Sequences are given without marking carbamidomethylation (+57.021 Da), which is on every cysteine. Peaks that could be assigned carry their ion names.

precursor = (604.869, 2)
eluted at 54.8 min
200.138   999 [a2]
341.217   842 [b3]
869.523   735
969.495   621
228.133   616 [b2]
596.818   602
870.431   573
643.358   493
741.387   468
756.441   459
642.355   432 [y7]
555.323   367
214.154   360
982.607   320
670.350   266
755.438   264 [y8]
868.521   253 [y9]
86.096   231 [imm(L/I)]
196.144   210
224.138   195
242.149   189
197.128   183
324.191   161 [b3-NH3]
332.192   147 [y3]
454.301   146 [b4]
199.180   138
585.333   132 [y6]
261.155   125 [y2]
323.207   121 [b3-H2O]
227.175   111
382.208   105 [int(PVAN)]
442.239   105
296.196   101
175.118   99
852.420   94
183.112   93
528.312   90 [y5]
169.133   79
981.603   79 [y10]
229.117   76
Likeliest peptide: NLILIGGPVANK
Confidence: confident
Close rivals: none in contention
Mods: none; Theoretical neutral mass: 1207.7289 Da; Intensity explained: 41%; Bond coverage: 8 of 11; Precursor neutral mass: 1207.723 Da

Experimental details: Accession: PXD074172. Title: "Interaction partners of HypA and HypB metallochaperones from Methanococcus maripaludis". organism=Methanococcus maripaludis. The proteins had been digested by trypsin. The measurements were made on Orbitrap Fusion Lumos.